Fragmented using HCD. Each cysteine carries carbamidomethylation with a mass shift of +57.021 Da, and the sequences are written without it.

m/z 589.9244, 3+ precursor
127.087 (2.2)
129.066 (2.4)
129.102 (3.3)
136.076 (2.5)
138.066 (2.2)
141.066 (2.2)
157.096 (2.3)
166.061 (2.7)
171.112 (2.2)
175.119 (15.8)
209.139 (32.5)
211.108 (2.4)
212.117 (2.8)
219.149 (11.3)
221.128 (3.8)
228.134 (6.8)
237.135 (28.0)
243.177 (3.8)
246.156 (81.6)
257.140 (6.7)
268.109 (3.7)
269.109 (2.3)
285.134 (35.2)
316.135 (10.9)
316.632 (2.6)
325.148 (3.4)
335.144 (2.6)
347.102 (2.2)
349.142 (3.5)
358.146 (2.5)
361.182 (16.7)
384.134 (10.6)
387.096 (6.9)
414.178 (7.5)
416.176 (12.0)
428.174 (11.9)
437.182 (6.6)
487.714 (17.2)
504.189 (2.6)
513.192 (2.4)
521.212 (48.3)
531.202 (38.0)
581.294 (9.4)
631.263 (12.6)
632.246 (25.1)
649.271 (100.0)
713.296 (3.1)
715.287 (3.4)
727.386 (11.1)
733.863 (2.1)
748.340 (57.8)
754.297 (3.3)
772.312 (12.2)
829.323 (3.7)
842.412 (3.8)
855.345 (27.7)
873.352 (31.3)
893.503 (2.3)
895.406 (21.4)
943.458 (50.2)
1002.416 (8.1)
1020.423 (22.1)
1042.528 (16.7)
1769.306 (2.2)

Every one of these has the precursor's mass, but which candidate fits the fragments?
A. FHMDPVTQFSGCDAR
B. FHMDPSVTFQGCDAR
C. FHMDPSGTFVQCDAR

C
Per candidate, the matched b and y ions number 7 for A, 9 for B and 16 for C.

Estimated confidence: confident, 99%
Peaks accounted for:
y1: 175.12
y2: 246.16
y3: 361.18
y4: 521.21
y5: 649.27
y6: 748.34
y7: 895.41
b2: 285.13
b3: 416.18
b4: 531.20
b6: 715.29
b6(2+): 358.15
b7: 772.31
b8: 873.35
b8(2+): 437.18
b9: 1020.42
y4-NH3: 504.19
y5-H2O: 631.26
y5-NH3: 632.25
y5-H2O(2+): 316.14
b4-H2O: 513.19
b6-H2O(2+): 349.14
b7-H2O: 754.30
b8-H2O: 855.35
b8-H2O(2+): 428.17
b9-H2O: 1002.42
a2: 257.14
internal-VQ: 228.13
internal-HM: 269.11
internal-CDA: 347.10
internal-HMD: 384.13